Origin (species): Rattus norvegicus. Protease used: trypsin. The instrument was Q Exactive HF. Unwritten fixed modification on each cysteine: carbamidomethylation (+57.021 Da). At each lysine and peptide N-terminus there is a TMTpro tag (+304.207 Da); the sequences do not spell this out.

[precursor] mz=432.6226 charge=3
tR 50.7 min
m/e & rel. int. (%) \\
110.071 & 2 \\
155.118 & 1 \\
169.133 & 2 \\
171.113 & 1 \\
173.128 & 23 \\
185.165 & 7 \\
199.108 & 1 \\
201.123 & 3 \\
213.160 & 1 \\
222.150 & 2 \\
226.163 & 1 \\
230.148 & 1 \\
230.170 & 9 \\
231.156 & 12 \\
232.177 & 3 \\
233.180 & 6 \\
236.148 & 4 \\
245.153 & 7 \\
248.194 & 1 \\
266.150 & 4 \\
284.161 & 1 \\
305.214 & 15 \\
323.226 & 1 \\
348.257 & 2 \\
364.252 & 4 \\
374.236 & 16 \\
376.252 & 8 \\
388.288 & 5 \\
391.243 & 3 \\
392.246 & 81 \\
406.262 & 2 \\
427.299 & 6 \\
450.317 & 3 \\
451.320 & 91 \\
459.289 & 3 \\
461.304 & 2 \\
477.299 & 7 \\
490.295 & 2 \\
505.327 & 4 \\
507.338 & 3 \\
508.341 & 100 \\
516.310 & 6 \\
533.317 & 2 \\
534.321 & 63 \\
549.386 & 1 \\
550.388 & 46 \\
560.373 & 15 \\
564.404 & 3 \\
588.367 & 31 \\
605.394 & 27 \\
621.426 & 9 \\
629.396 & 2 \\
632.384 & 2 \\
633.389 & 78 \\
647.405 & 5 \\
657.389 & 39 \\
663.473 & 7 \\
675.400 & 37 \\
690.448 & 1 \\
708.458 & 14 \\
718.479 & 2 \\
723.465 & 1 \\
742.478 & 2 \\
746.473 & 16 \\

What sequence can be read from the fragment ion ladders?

Since the precursor at m/z 432.6226 has charge 3+, its neutral mass is 1294.846 Da.

y series, read from the C-terminus, starting from water plus a proton (19.018):
y1 451.320: +432.302 = K(+304.21)
y2 550.388: +99.068 = V
y3 663.473: +113.085 = L/I
Whole peptide (MH+) minus the last y ion: 632.38 = residues left unassigned

For the b series, read from the N-terminus and start from a proton (1.007):
b1 376.252: +375.245 = A with the terminal +304.21
b2 477.299: +101.047 = T
b3 534.321: +57.022 = G
b4 633.389: +99.068 = V
b5 746.473: +113.084 = L/I
The last b ion falls 531.37 short of MH+ minus water, which corresponds to a gap consistent with K(+304.21) + V

Answer: the peptide is ATGVIVK, with calculated mass 1294.847 Da. Caveat: nothing in these steps tells L from I.

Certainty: 0.98
Peak labels: 451.320 [y1+] | 226.163 [y1++] | 550.388 [y2+] | 663.473 [y3+] | 376.252 [b1+] | 477.299 [b2+] | 534.321 [b3+] | 633.389 [b4+] | 746.473 [b5+] | 459.289 [b2-H2O+] | 516.310 [b3-H2O+] | 348.257 [a1+] | 605.394 [a4+] | 718.479 [a5+] | 305.214 [whole tag]